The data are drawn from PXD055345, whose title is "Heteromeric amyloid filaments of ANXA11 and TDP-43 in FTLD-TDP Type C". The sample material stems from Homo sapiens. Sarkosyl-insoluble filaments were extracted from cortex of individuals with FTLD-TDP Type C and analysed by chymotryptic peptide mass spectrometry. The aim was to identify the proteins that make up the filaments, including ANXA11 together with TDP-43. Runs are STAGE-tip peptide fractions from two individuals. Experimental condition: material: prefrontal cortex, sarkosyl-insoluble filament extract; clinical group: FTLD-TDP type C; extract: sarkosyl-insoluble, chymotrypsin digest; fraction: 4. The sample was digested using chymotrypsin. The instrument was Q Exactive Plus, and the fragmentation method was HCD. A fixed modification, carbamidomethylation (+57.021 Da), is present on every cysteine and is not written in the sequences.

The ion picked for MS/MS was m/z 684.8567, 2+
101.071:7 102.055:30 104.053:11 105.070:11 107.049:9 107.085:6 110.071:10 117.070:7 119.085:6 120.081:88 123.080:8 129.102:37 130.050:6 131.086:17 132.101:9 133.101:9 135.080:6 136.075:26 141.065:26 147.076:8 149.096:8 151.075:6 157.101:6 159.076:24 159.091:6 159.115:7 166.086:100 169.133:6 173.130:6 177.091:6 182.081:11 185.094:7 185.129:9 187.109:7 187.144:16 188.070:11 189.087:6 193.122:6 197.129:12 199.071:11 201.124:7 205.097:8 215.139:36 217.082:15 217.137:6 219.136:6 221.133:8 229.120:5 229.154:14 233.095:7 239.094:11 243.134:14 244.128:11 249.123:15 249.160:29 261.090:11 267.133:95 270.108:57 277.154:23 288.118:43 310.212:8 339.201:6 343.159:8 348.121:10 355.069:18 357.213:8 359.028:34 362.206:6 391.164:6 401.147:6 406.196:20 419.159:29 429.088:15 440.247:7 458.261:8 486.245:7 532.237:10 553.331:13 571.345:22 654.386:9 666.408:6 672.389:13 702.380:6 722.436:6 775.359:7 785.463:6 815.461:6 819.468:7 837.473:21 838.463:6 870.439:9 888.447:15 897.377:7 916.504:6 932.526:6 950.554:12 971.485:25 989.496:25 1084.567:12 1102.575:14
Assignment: ASEMIDKLTLTF
Certainty: 99%
Other contenders: n/a
Chemical formula: C61H101N13O20S
Calculated monoisotopic mass: 1367.7007 Da
Mass error: -1.3 ppm
Intensity explained: 57%
Backbone bonds with an ion: 9 of 11
Protein: ATP synthase F(1) complex subunit gamma, mitochondrial (ATP5F1C, P36542)
Organism: Homo sapiens
Residues whose order the peaks leave open: A1-S2, D6-K7
Annotated peaks: 102.055 = imm. E, 104.053 = imm. M, 120.081 = imm. F, 141.065 = b2-18, 159.076 = b2, 166.086 = y1, 187.144 = int LT-28, 189.087 = int SE-28, 197.129 = int LT-18, 199.071 = int SE-18, 201.124 = int ID-28, 215.139 = int LT, 217.082 = int SE, 229.120 = int ID, 233.095 = int EM-28, 244.128 = int DK, 249.123 = y2-18, 261.090 = int EM, 267.133 = y2, 270.108 = b3-18, 288.118 = b3, 348.121 = int SEM, 357.213 = int IDK, 362.206 = y3-18, 391.164 = a4, 401.147 = b4-18, 419.159 = b4, 458.261 = int DKLT, 486.245 = b9-18^2, 775.359 = b7, 837.473 = y7, 870.439 = b8-18, 888.447 = b8, 950.554 = y8, 971.485 = b9-18, 989.496 = b9, 1084.567 = b10-18, 1102.575 = b10